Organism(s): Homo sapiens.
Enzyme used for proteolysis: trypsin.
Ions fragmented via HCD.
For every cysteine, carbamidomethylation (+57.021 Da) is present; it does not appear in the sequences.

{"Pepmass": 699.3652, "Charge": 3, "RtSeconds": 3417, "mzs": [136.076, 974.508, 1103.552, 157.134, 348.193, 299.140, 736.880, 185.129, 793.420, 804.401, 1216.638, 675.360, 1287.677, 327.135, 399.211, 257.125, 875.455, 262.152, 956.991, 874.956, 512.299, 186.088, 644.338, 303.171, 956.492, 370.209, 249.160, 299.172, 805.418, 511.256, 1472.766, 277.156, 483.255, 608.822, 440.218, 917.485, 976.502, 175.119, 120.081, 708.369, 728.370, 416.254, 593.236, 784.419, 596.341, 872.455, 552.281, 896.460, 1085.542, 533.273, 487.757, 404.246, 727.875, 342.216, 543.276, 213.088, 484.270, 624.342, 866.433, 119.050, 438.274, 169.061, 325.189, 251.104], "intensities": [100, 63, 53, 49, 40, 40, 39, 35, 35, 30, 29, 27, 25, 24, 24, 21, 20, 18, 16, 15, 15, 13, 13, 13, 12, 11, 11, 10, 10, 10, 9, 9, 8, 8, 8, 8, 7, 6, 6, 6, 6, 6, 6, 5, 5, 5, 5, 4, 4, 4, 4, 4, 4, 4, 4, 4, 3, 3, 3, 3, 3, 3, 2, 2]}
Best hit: ALYYLGQALEGLEYLHSR [0.99]
Chemical formula: C97H146N24O28; Theoretical neutral mass: 2095.0738 Da; Error: -0.0 ppm; Matched intensity: 90%; Source protein: Mitogen-activated protein kinase kinase kinase 14 (MAP3K14, Q99558); Protein positions: 492-509; Taxon: Homo sapiens; Order not shown by the fragments: A1-L2
Assignments:
- y1 +R, 175.119
- y2 +S, 262.152
- y3 +H, 399.211
- y4 +L, 512.299
- y5 +Y, 675.360
- y6 +E, 804.401
- y7 +L, 917.485
- y8 +G, 974.508
- y8++, 487.757
- y9 +E, 1103.552
- y9++, 552.281
- y10 +L, 1216.638
- y10++, 608.822
- y11 +A, 1287.677
- y11++, 644.338
- y12++ +Q, 708.369
- y13 +G, 1472.766
- y13++, 736.880
- y14++ +L, 793.420
- y15++ +Y, 874.956
- y16++ +Y, 956.492
- b2 +AL, 185.129
- b3 +Y, 348.193
- b4 +Y, 511.256
- b5 +L, 624.342
- y9-H2O, 1085.542
- y9-H2O++, 543.276
- y13-H2O++, 727.875
- y13-NH3++, 728.370
- y14-H2O++, 784.419
- y15-NH3++, 866.433
- a2, 157.134
- internal-GQ, 186.088
- internal-LY-CO, 249.160
- internal-GQA, 257.125
- internal-LY, 277.156
- internal-YY-CO, 299.140
- internal-LGQ, 299.172
- internal-YY, 327.135
- internal-LGQA, 370.209
- internal-LYY, 440.218
- immonium Y, 136.076
- y15++ iso1, 875.455
- y16++ iso1, 956.991